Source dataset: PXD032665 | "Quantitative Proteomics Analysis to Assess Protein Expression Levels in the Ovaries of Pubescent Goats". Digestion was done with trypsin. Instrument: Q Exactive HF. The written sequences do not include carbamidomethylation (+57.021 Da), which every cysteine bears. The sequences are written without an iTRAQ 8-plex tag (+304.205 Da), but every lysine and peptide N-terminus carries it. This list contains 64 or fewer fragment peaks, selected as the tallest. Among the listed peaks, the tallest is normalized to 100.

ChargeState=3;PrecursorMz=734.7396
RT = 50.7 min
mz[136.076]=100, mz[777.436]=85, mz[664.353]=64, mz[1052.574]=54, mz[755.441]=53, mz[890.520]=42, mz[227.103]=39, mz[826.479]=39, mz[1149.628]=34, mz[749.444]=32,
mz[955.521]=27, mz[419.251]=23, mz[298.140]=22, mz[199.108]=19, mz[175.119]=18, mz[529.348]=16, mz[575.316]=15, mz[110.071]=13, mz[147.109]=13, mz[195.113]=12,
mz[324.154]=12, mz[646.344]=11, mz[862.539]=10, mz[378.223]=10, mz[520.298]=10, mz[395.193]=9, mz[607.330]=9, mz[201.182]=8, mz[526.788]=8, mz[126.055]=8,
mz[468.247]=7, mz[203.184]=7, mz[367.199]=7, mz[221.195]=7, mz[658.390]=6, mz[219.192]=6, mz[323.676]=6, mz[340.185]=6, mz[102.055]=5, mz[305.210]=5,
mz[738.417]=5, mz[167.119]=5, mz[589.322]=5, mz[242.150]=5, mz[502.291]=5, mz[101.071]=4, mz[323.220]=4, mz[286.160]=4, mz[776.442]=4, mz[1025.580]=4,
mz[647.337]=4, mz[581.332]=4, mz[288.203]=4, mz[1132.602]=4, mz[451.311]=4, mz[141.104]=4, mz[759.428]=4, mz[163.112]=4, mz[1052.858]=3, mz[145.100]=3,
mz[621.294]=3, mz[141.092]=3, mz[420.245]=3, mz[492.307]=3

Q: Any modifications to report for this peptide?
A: No, none to report.

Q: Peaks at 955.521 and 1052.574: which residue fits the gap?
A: Measured gap 97.053 versus residue mass 97.053: a match to proline (P).

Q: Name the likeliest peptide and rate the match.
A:
1) NTSGLLYPPEAPELQIR (confidence 99%)

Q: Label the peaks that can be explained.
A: 101.071 [Q immonium]; 102.055 [E immonium]; 136.076 [Y immonium]; 167.119 [int(PP-28)]; 175.119 [y1]; 195.113 [int(PP)]; 199.108 [int(PE-28)]; 227.103 [int(PE)]; 242.150 [int(LQ)]; 288.203 [y2]; 298.140 [int(PEA)]; 305.210 [tag ion]; 324.154 [int(PPE)]; 340.185 [int(PEL)]; 378.223 [y6^2]; 395.193 [int(PPEA)]; 419.251 [b1]; 468.247 [int(PELQ)]; 492.307 [a2]; 502.291 [b2-18]; 520.298 [b2]; 526.788 [y9^2]; 529.348 [y4]; 575.316 [y10^2]; 581.332 [int(PELQI)]; 589.322 [b3-18]; 607.330 [b3]; 646.344 [b4-18]; 647.337 [b4-17]; 658.390 [y5]; 664.353 [b4]; 738.417 [y6-17]; 749.444 [a5]; 755.441 [y6]; 759.428 [b5-18]; 777.436 [b5]; 826.479 [y7]; 890.520 [b6]; 955.521 [y8]; 1052.574 [y9]; 1132.602 [y10-17]; 1149.628 [y10]